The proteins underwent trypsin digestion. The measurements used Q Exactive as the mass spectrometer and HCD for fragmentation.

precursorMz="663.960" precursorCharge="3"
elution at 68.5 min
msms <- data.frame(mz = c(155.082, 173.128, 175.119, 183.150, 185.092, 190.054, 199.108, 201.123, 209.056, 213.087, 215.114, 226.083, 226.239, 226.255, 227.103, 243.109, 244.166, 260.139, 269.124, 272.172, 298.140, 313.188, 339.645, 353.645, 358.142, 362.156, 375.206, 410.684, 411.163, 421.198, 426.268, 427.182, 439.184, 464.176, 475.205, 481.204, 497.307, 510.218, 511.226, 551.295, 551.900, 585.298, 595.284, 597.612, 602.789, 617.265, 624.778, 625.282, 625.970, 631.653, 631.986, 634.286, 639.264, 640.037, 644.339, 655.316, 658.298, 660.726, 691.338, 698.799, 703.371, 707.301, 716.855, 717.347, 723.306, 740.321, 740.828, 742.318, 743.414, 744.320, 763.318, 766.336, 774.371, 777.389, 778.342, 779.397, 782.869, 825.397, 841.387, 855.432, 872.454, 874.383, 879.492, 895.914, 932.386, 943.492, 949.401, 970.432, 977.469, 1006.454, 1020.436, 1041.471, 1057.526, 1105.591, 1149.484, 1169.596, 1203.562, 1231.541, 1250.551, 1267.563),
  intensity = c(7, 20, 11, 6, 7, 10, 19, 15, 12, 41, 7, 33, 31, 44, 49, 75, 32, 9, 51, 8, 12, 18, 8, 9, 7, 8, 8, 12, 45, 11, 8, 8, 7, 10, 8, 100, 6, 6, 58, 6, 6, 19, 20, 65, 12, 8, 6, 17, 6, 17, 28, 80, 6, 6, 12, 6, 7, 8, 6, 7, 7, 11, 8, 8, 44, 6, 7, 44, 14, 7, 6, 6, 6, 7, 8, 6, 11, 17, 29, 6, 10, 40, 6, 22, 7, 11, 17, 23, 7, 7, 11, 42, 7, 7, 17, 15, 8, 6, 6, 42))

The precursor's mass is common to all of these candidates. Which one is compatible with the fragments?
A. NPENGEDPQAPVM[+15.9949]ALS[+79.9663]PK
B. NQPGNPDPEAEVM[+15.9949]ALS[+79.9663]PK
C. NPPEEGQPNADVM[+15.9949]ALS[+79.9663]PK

Result: B, NQPGNPDPEAEVM[+15.9949]ALS[+79.9663]PK.

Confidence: firm, 99%
Identified fragments:
- 155.082: internal PG
- 185.092: internal PD-CO
- 199.108: internal PE-CO
- 213.087: internal PD
- 215.114: a2
- 226.083: b2-NH3
- 227.103: internal PE
- 243.109: b2
- 244.166: y2
- 269.124: internal PGN
- 298.140: internal PEA
- 313.188: y3-H3PO4
- 411.163: y3
- 421.198: y7++
- 426.268: y4-H3PO4
- 427.182: internal PEAE
- 439.184: internal PDPE
- 481.204: internal PGNPD
- 497.307: y5-H3PO4
- 510.218: internal PDPEA
- 511.226: b5
- 585.298: y11-H3PO4++
- 595.284: y5
- 625.282: y11-H2O++
- 634.286: y11++
- 639.264: internal PDPEAE
- 644.339: y6-H3PO4
- 691.338: y13-H3PO4++
- 723.306: b7
- 740.321: y13++
- 740.828: y13++ isotope
- 742.318: y6
- 743.414: y7-H3PO4
- 777.389: y7-CH4SO
- 825.397: y16-H3PO4++
- 841.387: y7
- 872.454: y8-H3PO4
- 874.383: y16++
- 943.492: y9-H3PO4
- 949.401: b9
- 970.432: y8
- 977.469: y9-CH4SO
- 1020.436: b10
- 1041.471: y9
- 1149.484: b11
- 1169.596: y11-H3PO4
- 1203.562: y11-CH4SO
- 1267.563: y11